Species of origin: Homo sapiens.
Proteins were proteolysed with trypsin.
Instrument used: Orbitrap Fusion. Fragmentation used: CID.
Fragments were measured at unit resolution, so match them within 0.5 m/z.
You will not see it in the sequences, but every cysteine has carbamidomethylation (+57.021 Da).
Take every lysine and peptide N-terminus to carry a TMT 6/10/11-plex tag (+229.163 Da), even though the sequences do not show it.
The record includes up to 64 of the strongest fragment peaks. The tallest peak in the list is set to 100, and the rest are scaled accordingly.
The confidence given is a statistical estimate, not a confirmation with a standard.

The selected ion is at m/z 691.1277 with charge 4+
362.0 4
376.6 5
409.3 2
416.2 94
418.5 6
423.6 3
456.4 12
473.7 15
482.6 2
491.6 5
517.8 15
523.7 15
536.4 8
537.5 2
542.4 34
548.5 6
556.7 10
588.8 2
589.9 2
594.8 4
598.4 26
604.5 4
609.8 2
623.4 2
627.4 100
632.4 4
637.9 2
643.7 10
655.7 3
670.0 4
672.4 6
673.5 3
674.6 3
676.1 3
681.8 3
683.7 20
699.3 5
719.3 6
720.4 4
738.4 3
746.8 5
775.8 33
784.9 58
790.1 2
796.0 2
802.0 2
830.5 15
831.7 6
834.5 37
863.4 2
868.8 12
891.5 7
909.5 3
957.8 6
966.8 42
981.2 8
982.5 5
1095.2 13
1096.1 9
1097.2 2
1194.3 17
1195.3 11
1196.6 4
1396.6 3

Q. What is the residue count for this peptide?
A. The peptide is 18 residues long.

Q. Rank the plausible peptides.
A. ESGTDDFNVW[Oxidation]IGLHDPKK
Estimated confidence: 90%

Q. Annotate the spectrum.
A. y3 2+ = 416.2 | y6 2+ = 598.4 | y8 2+ = 683.7 | y9 2+ = 784.9 | y3 = 830.5 | b15 2+ = 966.8 | b7 = 981.2 | b8 = 1095.2 | b8 iso1 = 1096.1 | b9 = 1194.3 | b9 iso1 = 1195.3 | b10 = 1396.6